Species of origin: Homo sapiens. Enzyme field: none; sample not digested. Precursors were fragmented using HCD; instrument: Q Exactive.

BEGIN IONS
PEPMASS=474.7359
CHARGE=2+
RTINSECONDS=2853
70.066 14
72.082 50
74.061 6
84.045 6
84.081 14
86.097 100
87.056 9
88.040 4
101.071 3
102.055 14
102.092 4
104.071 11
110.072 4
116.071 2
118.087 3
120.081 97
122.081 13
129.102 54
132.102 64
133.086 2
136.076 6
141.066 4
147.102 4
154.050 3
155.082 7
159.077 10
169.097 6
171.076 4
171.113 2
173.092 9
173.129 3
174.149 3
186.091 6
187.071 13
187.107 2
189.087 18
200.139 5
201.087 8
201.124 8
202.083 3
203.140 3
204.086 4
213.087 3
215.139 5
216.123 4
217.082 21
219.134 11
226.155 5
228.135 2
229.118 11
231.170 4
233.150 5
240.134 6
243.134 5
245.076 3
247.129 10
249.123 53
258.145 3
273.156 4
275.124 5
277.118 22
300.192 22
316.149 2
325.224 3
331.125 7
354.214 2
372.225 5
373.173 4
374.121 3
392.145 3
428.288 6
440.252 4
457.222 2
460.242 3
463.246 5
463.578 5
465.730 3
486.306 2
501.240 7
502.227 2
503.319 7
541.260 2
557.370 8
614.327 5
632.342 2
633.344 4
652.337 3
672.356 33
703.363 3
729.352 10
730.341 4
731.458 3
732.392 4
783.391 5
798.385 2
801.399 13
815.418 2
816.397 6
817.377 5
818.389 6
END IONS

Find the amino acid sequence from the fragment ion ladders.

The precursor m/z of 474.7359 at charge 2+ translates to a neutral mass of 947.457 Da.

The y ladder begins at 19.018 (water plus a proton) and is read from the C-terminus:
y1 132.102: +113.084 = L/I
y2 203.140: +71.038 = A
y3 300.192: +97.052 = P
y4 428.288: +128.096 = K
y6 672.356: +244.068 = a gap, perhaps D + E
y7 801.399: +129.043 = E
From the final y ion to the whole peptide (MH+): 147.07 = F

b series read N-terminus first; origin at a proton (1.007):
b2 277.118: +276.111 = a gap, perhaps E + F
b3 392.145: +115.027 = D
b 817.377: +425.232 = residues left unassigned
Beyond the last b ion, up to the whole peptide (MH+, less water): 113.08 = L/I

b 392.145 plus y 428.288 differs from the neutral mass plus two protons by 129.04 = E

The peptide matched here is FEDEKPAL; its mass is calculated as 947.460 Da. The masses do not tell L from I, so that choice is not read from the ladders.

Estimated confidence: confident
Assigned peaks: 86.097: Imm-L/I; 120.081: Imm-F; 132.102: y1; 249.123: a2; 672.356: y6; 277.118: b2; 300.192: y3; 217.082: internal-ED-CO; 70.066: Imm-P; 84.081: Imm-K-NH3; 102.055: Imm-E; 801.399: y7; 84.045: Imm-E-H2O; 428.288: y4; 240.134: internal-EK-H2O; 169.097: internal-PA; 226.155: internal-KP; 783.391: y7-H2O; 817.377: b7; 373.173: internal-DEK; 88.040: Imm-D; 392.145: b3; 203.140: y2; 258.145: internal-EK; 374.121: internal-EDE; 245.076: internal-ED; 465.730: precursor-H2O 2+